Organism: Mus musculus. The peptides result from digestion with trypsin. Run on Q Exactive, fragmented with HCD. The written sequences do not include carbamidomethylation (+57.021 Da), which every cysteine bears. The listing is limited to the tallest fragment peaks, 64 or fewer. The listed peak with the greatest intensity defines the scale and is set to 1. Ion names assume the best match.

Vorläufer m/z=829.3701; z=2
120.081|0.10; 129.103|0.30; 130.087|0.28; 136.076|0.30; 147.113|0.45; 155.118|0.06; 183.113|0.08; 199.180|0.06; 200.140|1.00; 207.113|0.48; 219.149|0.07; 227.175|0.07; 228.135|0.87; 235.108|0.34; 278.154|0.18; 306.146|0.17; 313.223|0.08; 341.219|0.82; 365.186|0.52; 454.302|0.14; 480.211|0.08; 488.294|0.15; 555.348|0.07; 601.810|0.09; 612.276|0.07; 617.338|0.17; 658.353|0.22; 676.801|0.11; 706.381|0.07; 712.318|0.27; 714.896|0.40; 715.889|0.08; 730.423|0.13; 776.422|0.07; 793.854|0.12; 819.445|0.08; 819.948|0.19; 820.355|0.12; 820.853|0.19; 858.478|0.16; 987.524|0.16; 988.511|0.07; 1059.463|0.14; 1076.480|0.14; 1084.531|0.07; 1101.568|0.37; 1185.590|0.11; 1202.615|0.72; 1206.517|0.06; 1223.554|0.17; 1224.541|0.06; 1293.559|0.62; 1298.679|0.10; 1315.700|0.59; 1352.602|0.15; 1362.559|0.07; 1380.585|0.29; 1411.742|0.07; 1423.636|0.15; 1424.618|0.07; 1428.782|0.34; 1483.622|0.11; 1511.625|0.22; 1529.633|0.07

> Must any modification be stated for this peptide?
No, none to report.

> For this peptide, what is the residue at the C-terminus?
Residue: lysine (K).

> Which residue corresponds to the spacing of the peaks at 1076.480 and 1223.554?
The two peaks differ by 147.074; this matches phenylalanine (F), residue mass 147.068.

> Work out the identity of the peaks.
1293.56 b10; 365.19 y3; 207.11 a2; 147.11 y1; 235.11 b2; 136.08 immonium Y; 129.10 y1-H2O; 1380.59 b11; 130.09 y1-NH3; 712.32 y11^2+; 1511.63 b12; 820.85 prec-NH3^2+; 278.15 y2; 306.15 b3; 1223.55 y9; 1423.64 y11; 1352.60 y10; 1059.46 y8-NH3; 1076.48 y8; 793.85 y12^2+; 820.36 prec-H2O^2+; 676.80 y10^2+; 120.08 immonium F; 480.21 y4; 612.28 y9^2+; 1206.52 y9-NH3

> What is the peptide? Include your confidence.
AYAEFYRNYDSMK - confident, 99%
Likely interfering peptide: NILLTNEQLENARK [z=2] - 228.14 b2; 341.22 b3; 454.30 b4; 488.29 y4; 555.35 b5; 617.34 y5; 730.42 y6; 858.48 y7; 987.52 y8; 1101.57 y9; 1202.62 y10; 1315.70 y11; 1428.78 y12